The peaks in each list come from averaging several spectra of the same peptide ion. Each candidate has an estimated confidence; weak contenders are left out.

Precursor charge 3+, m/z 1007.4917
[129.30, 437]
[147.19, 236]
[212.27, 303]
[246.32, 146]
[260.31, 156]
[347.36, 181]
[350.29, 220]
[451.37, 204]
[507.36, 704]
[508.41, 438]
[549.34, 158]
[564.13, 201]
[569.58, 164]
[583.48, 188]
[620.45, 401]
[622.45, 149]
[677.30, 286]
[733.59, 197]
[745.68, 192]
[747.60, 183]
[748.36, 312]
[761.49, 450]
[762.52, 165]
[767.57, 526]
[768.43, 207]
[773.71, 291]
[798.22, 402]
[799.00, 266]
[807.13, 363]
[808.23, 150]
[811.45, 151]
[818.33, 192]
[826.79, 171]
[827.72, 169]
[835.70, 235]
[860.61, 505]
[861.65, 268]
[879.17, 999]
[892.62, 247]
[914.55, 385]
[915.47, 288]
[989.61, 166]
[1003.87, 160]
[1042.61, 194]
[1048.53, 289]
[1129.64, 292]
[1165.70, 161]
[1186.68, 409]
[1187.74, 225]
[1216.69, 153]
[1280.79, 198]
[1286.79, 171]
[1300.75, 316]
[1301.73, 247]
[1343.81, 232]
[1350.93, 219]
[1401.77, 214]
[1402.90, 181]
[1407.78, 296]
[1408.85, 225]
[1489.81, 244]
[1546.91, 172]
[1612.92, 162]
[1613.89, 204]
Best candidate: LVHTGPGVVSM[Oxidation]ANAGPNTN[Deamidated]GSQFFIC[Carbamidomethyl]TVK
ID confidence: medium, 65%
Other possibilities: LVHTGPGVVSM[Oxidation]ANAGPN[Deamidated]TNGSQFFIC[Carbamidomethyl]TVK [very low, 20%]; LVHTGPGVVSM[Oxidation]AN[Deamidated]AGPNTNGSQFFIC[Carbamidomethyl]TVK [very low, 10%]
Localization is not certain.
Fragment assignments for the first candidate: 147.19: y1; 246.32: y2; 347.36: y3; 507.36: y4; 620.45: y5; 767.57: y6; 914.55: y7; 1042.61: y8; 1129.64: y9; 1186.68: y10; 1301.73: y11; 1613.89: y14; 807.13: y14^2; 350.29: b3; 451.37: b4; 761.49: b8; 1165.70: b12; 583.48: b12^2; 1407.78: b15; 129.30: y1-18; 860.61: b9 or b18^2; 762.52: b8 13C; 768.43: y6 13C; 915.47: y7 13C; 1187.74: y10 13C; 1408.85: b15 13C

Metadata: The material is from Zea mays. Fragmentation method: HCD. Low-resolution MS/MS; allow 0.5 m/z on fragment masses.